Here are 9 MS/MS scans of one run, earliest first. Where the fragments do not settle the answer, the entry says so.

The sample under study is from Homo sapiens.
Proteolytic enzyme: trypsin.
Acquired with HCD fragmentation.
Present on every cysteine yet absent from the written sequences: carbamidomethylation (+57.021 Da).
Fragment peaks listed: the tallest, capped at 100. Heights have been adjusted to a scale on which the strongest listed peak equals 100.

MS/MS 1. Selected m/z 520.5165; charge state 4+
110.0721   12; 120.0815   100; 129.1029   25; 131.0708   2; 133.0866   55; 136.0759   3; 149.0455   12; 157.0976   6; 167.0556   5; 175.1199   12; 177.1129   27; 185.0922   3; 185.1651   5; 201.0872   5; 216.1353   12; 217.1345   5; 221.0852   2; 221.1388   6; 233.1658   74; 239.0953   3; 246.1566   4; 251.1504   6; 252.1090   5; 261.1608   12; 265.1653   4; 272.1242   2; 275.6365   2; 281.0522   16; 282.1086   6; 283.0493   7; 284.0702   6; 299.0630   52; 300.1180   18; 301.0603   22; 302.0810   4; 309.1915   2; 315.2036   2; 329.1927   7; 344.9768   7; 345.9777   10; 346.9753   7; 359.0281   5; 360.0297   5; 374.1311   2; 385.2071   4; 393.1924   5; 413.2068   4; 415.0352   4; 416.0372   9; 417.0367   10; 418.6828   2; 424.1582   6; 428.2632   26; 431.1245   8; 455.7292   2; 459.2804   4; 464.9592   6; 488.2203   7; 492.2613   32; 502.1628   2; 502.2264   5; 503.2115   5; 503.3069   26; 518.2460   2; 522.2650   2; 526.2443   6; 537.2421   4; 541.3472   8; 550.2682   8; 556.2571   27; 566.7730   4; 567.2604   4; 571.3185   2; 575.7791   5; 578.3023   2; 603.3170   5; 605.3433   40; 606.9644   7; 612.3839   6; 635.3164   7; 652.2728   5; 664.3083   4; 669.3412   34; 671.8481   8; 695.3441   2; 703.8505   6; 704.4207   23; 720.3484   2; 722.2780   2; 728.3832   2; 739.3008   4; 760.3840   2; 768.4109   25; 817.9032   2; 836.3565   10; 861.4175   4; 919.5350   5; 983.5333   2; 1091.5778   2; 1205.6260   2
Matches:
1) FLPSDLHNGDSKVIYM[Oxidation]AR - confident, 99%
Labelled peaks: 175.1199 (y1+), 246.1566 (y2+), 393.1924 (y3+), 556.2571 (y4+), 669.3412 (y5+), 768.4109 (y6+), 983.5333 (y8+), 578.3023 (y10++), 635.3164 (y11++), 703.8505 (y12++), 760.3840 (y13++), 817.9032 (y14++), 861.4175 (y15++), 606.9644 (y16+++), 261.1608 (b2+), 329.1927 (y3-CH4SO+), 492.2613 (y4-CH4SO+), 605.3433 (y5-CH4SO+), 919.5350 (y8-CH4SO+), 1205.6260 (y11-CH4SO+), 603.3170 (y11-CH4SO++), 671.8481 (y12-CH4SO++), 695.3441 (y12-NH3++), 233.1658 (a2+), 282.1086 (internal-PSD-H2O), 300.1180 (internal-PSD), 315.2036 (internal-SKV), 374.1311 (internal-NGDS), 413.2068 (internal-LPSD), 424.1582 (internal-HNGD), 664.3083 (internal-PSDLHN), 110.0721 (imm(H)), 120.0815 (imm(F)), 136.0759 (imm(Y))

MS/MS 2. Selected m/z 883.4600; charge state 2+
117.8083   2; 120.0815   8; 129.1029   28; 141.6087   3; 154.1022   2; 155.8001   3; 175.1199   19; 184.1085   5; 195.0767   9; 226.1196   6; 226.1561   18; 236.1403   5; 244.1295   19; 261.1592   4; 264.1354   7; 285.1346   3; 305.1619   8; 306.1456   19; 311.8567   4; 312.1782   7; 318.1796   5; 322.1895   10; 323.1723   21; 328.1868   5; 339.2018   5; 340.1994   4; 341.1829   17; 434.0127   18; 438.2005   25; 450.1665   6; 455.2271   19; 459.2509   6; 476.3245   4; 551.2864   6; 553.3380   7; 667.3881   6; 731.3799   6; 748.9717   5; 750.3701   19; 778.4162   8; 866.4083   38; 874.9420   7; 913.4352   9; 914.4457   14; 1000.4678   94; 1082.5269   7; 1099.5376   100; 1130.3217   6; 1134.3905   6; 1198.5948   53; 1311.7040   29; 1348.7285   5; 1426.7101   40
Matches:
1) NPKDLVVSYYQFHR - confident, 99%
Labelled peaks: 175.1199 (y1+), 312.1782 (y2+), 459.2509 (y3+), 750.3701 (y5+), 913.4352 (y6+), 1000.4678 (y7+), 1099.5376 (y8+), 1198.5948 (y9+), 1311.7040 (y10+), 1426.7101 (y11+), 340.1994 (b3+), 455.2271 (b4+), 667.3881 (b6+), 195.0767 (b2-NH3+), 322.1895 (b3-H2O+), 323.1723 (b3-NH3+), 438.2005 (b4-NH3+), 551.2864 (b5-NH3+), 184.1085 (a2+), 874.9420 (prec-NH3++), 226.1561 (internal-PK), 244.1295 (internal-KD), 285.1346 (internal-FH), 328.1868 (internal-DLV), 341.1829 (internal-PKD), 553.3380 (internal-PKDLV), 120.0815 (imm(F))

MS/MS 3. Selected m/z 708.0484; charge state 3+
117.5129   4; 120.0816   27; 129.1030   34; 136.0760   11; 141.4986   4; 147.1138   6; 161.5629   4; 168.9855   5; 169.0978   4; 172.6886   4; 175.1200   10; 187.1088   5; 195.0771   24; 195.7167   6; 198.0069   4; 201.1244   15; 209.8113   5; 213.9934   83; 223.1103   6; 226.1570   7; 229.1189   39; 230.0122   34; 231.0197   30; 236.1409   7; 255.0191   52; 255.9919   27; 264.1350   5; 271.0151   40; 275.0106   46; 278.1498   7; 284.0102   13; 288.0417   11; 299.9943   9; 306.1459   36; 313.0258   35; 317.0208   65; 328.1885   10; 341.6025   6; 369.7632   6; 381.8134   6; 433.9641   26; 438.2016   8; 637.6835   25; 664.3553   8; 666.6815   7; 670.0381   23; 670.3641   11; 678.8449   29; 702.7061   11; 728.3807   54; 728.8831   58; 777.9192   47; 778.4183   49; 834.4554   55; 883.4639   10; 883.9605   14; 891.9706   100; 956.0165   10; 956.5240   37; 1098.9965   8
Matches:
1) NPKDLVVSYYQFHRSLR - fairly confident, 90%
Labelled peaks: 175.1200 (y1+), 678.8449 (y10++), 728.3807 (y11++), 777.9192 (y12++), 834.4554 (y13++), 891.9706 (y14++), 956.0165 (y15++), 637.6835 (y15+++), 883.4639 (y14-NH3++), 195.0771 (b2-NH3+), 438.2016 (b4-NH3+), 328.1885 (internal-DLV), 120.0816 (imm(F)), 136.0760 (imm(Y)), 728.8831 (y11++ 13C), 778.4183 (y12++ 13C), 883.9605 (y14-NH3++ 13C)

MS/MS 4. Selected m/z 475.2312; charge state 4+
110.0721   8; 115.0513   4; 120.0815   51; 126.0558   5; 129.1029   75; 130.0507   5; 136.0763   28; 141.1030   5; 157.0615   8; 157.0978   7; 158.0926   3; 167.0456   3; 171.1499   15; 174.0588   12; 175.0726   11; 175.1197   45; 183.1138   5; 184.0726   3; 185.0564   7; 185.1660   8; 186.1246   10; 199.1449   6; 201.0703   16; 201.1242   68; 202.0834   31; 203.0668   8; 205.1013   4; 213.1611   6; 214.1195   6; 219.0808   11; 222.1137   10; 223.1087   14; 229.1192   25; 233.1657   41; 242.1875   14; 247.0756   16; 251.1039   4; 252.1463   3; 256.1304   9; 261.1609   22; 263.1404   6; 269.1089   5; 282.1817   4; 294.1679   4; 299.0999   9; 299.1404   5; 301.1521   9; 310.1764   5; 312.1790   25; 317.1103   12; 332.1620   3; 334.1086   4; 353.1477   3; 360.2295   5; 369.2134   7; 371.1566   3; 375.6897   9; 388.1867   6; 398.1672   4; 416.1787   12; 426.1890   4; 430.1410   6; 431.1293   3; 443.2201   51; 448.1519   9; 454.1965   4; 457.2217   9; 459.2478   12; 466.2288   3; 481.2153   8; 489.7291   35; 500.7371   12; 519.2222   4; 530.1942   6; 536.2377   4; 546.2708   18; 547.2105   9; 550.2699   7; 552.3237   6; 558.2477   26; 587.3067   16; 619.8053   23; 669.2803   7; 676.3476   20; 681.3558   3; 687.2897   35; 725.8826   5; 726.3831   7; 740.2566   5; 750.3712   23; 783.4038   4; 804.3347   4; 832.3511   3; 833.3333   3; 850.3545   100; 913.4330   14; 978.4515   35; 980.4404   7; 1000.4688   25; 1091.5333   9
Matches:
1) MDSNVLFLKYEDMHR - confident, 99%
Labelled peaks: 175.1197 (y1+), 312.1790 (y2+), 443.2201 (y3+), 222.1137 (y3++), 558.2477 (y4+), 687.2897 (y5+), 850.3545 (y6+), 978.4515 (y7+), 489.7291 (y7++), 1091.5333 (y8+), 546.2708 (y8++), 619.8053 (y9++), 676.3476 (y10++), 725.8826 (y11++), 247.0756 (b2+), 334.1086 (b3+), 448.1519 (b4+), 158.0926 (y1-NH3+), 294.1679 (y2-H2O+), 426.1890 (y3-NH3+), 669.2803 (y5-H2O+), 832.3511 (y6-H2O+), 833.3333 (y6-NH3+), 481.2153 (y7-NH3++), 430.1410 (b4-H2O+), 431.1293 (b4-NH3+), 530.1942 (b5-NH3+), 219.0808 (a2+), 175.0726 (internal-DS-CO), 184.0726 (internal-SN-H2O), 185.0564 (internal-DS-H2O), 185.1660 (internal-VL-CO), 186.1246 (internal-NV-CO), 202.0834 (internal-SN), 203.0668 (internal-DS), 213.1611 (internal-VL), 214.1195 (internal-NV), 233.1657 (internal-LF-CO), 242.1875 (internal-LK), 261.1609 (internal-LF), 269.1089 (internal-MH), 299.0999 (internal-DSN-H2O), 301.1521 (internal-SNV), 317.1103 (internal-DSN), 360.2295 (internal-VLF), 416.1787 (internal-DSNV), 536.2377 (internal-KYED), 552.3237 (internal-FLKY), 110.0721 (imm(H)), 120.0815 (imm(F)), 136.0763 (imm(Y)), 726.3831 (y11++ 13C)

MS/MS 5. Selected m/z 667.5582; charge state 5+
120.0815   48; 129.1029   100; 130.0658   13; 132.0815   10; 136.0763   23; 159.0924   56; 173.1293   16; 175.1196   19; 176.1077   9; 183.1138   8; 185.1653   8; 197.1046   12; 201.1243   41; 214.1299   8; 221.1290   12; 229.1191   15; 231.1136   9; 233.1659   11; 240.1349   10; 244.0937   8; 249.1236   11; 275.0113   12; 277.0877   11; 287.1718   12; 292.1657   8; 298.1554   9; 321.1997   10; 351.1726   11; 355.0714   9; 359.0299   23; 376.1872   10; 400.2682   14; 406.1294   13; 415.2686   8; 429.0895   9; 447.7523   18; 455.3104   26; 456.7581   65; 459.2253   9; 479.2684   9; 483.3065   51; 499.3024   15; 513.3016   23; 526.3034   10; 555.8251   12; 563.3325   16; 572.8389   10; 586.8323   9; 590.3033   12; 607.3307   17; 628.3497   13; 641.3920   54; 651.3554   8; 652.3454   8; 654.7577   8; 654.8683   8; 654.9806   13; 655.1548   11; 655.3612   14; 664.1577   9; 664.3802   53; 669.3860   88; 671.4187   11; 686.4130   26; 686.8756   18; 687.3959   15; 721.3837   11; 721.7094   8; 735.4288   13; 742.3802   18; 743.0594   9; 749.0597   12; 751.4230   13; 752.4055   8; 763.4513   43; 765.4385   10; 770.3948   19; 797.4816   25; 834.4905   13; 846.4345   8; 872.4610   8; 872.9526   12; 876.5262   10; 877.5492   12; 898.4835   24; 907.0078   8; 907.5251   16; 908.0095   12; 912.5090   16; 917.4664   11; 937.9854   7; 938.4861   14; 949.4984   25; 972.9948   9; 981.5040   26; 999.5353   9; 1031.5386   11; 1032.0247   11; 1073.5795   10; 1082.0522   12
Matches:
1) GRVGLWKDIFTVSMNEKFDLVYKQKM[Oxidation]GK - confident, 99%
Labelled peaks: 351.1726 (y3+), 479.2684 (y4+), 240.1349 (y4++), 607.3307 (y5+), 735.4288 (y6+), 898.4835 (y7+), 555.8251 (y9++), 686.8756 (y11++), 872.4610 (y14++), 937.9854 (y15++), 721.3837 (y18+++), 770.3948 (y19+++), 846.4345 (y21+++), 214.1299 (b2+), 483.3065 (b5+), 669.3860 (b6+), 797.4816 (b7+), 912.5090 (b8+), 456.7581 (b8++), 513.3016 (b9++), 586.8323 (b10++), 917.4664 (b16++), 981.5040 (b17++), 129.1029 (y1-H2O+), 287.1718 (y3-CH4SO+), 415.2686 (y4-CH4SO+), 590.3033 (y5-NH3+), 671.4187 (y6-CH4SO+), 834.4905 (y7-CH4SO+), 654.8683 (y11-CH4SO++), 197.1046 (b2-NH3+), 652.3454 (b6-NH3+), 447.7523 (b8-H2O++), 628.3497 (b11-H2O++), 972.9948 (b17-NH3++), 455.3104 (a5+), 641.3920 (a6+), 654.7577 (prec-CH4SO^5), 664.1577 (prec-NH3^5), 173.1293 (internal-TV-CO), 183.1138 (internal-TV-H2O), 201.1243 (internal-TV), 221.1290 (internal-FT-CO), 229.1191 (internal-DI), 231.1136 (internal-FT-H2O), 244.0937 (internal-NE), 249.1236 (internal-FT), 292.1657 (internal-YK), 376.1872 (internal-DIF), 120.0815 (imm(F)), 136.0763 (imm(Y)), 159.0924 (imm(W)), 938.4861 (y15++ 13C)

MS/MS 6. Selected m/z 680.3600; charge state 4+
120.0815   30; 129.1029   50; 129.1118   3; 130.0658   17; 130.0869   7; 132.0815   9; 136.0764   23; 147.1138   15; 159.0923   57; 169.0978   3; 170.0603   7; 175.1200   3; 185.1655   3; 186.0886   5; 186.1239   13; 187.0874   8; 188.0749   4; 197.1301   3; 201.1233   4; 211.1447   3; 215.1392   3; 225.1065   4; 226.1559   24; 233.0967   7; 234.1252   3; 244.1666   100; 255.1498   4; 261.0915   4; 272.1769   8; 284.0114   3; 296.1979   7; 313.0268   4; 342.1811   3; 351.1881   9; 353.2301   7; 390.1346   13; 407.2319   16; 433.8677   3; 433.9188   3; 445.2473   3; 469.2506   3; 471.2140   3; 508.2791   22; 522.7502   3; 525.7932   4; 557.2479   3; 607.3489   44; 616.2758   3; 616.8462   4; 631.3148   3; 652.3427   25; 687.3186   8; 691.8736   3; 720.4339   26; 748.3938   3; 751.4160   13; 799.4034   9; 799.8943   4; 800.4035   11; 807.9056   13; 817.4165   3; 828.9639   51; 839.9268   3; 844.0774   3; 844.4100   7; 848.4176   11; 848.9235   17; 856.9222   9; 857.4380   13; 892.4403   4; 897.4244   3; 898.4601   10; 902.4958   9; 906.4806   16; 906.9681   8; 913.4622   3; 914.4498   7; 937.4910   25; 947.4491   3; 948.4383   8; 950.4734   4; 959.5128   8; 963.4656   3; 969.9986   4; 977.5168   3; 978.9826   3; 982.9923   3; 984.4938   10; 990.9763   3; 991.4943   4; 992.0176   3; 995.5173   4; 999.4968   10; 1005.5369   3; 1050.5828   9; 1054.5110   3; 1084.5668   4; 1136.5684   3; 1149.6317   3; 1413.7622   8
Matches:
1) [Acetyl]-GKMEEIANFPVRPSDVWIVTYPK - confident, 99%
Labelled peaks: 147.1138 (y1+), 244.1666 (y2+), 407.2319 (y3+), 508.2791 (y4+), 607.3489 (y5+), 720.4339 (y6+), 828.9639 (y14++), 902.4958 (y15++), 959.5128 (y16++), 129.1029 (y1-H2O+), 130.0869 (y1-NH3+), 226.1559 (y2-H2O+), 445.2473 (y7-NH3++), 897.4244 (b8-H2O+), 522.7502 (b9-H2O++), 848.4176 (b15-H2O++), 186.0886 (internal-AN), 197.1301 (internal-PV), 201.1233 (internal-VT), 233.0967 (internal-ME-CO), 261.0915 (internal-ME), 353.2301 (internal-PVR), 390.1346 (internal-MEE), 652.3427 (internal-PVRPSD), 120.0815 (imm(F)), 136.0764 (imm(Y)), 159.0923 (imm(W)), 848.9235 (b15-H2O++ 13C)

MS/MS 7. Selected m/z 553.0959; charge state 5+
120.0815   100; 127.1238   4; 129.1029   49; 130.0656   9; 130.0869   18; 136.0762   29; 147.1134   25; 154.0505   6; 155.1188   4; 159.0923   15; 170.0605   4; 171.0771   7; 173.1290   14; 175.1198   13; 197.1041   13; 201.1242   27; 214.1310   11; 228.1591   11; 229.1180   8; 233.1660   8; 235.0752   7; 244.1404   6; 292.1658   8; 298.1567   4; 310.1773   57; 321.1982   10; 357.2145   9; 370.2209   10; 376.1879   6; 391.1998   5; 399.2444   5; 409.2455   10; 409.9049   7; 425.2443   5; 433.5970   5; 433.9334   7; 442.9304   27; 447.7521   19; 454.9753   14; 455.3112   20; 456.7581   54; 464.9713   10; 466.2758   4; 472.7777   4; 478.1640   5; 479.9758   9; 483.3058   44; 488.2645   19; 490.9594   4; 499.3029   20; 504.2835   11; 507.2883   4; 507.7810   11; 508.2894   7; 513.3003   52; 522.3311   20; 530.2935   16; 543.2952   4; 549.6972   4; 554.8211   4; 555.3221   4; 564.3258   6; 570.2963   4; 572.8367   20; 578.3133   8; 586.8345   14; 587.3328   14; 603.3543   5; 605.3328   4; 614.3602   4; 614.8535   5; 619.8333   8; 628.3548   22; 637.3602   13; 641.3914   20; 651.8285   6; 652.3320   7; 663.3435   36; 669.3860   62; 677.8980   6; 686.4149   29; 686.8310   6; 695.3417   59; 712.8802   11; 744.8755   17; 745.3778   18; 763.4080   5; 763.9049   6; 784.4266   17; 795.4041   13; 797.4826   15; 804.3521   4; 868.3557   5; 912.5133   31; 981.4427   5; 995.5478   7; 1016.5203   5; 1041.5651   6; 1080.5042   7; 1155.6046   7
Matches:
1) GRVGLWKDIFTVSM[Oxidation]NEKFDLVYK - confident, 99%
Labelled peaks: 147.1134 (y1+), 310.1773 (y2+), 409.2455 (y3+), 522.3311 (y4+), 637.3602 (y5+), 784.4266 (y6+), 1041.5651 (y8+), 1155.6046 (y9+), 578.3133 (y9++), 651.8285 (y10++), 695.3417 (y11++), 744.8755 (y12++), 795.4041 (y13++), 214.1310 (b2+), 370.2209 (b4+), 483.3058 (b5+), 669.3860 (b6+), 797.4826 (b7+), 399.2444 (b7++), 912.5133 (b8+), 456.7581 (b8++), 513.3003 (b9++), 586.8345 (b10++), 425.2443 (b11+++), 129.1029 (y1-H2O+), 130.0869 (y1-NH3+), 292.1658 (y2-H2O+), 663.3435 (y11-CH4SO++), 686.8310 (y11-NH3++), 712.8802 (y12-CH4SO++), 197.1041 (b2-NH3+), 466.2758 (b5-NH3+), 447.7521 (b8-H2O++), 628.3548 (b11-H2O++), 455.3112 (a5+), 641.3914 (a6+), 173.1290 (internal-TV-CO), 201.1242 (internal-TV), 229.1180 (internal-DI), 235.0752 (internal-SM[Oxidation]), 357.2145 (internal-KDI), 376.1879 (internal-DIF), 391.1998 (internal-KFD), 478.1640 (internal-SM[Oxidation]NE), 504.2835 (internal-KDIF), 543.2952 (internal-LWKD), 120.0815 (imm(F)), 136.0762 (imm(Y)), 159.0923 (imm(W)), 587.3328 (b10++ 13C), 652.3320 (y10++ 13C), 745.3778 (y12++ 13C)

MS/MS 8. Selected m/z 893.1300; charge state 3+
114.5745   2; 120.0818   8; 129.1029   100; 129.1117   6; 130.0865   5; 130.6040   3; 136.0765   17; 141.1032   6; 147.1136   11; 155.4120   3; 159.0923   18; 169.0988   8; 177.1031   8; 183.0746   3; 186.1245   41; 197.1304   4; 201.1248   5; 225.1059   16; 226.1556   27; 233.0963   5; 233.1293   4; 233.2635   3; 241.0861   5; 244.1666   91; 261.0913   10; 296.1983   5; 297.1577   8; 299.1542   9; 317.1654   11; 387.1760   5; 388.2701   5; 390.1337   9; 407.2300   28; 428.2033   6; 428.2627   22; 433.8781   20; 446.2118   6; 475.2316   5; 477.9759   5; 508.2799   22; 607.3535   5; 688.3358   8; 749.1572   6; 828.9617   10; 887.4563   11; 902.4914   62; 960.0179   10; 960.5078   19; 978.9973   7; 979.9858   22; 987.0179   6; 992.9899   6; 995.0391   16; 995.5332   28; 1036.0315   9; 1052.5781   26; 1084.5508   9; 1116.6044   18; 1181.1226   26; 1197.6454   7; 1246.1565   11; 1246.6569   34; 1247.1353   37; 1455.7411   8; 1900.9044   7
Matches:
1) GKMEEIAN[Deamidated]FPVRPSDVWIVTYPK - confident, 99%
Labelled peaks: 147.1136 (y1+), 244.1666 (y2+), 407.2300 (y3+), 508.2799 (y4+), 607.3535 (y5+), 828.9617 (y14++), 902.4914 (y15++), 960.0179 (y16++), 995.5332 (y17++), 1116.6044 (y19++), 1181.1226 (y20++), 1246.6569 (y21++), 186.1245 (b2+), 317.1654 (b3+), 446.2118 (b4+), 688.3358 (b6+), 1036.0315 (b18++), 129.1029 (y1-H2O+), 130.0865 (y1-NH3+), 226.1556 (y2-H2O+), 987.0179 (y17-NH3++), 169.0988 (b2-NH3+), 299.1542 (b3-H2O+), 428.2033 (b4-H2O+), 887.4563 (prec-NH3+++), 197.1304 (internal-PV), 201.1248 (internal-VT), 233.0963 (internal-ME-CO), 261.0913 (internal-ME), 390.1337 (internal-MEE), 120.0818 (imm(F)), 136.0765 (imm(Y)), 159.0923 (imm(W))

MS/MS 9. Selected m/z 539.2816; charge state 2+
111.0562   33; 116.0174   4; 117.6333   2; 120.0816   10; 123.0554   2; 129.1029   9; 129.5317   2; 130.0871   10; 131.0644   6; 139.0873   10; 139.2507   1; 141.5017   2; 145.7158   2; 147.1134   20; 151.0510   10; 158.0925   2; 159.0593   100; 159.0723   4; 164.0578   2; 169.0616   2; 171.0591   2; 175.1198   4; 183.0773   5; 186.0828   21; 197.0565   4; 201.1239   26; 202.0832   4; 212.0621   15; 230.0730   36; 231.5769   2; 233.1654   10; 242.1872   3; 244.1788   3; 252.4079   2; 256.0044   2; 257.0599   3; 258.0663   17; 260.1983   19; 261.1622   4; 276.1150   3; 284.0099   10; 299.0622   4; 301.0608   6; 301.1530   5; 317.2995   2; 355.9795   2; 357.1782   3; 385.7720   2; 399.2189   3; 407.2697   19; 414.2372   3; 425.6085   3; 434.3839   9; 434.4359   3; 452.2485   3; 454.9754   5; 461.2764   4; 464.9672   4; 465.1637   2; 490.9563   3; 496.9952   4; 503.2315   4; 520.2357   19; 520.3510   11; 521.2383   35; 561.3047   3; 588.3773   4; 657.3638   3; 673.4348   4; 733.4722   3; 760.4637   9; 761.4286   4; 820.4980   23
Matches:
1) [Acetyl]-SKSNPDFLK - leaning, 80%
Labelled peaks: 147.1134 (y1+), 260.1983 (y2+), 407.2697 (y3+), 129.1029 (y1-H2O+), 130.0871 (y1-NH3+), 242.1872 (y2-H2O+), 120.0816 (imm(F))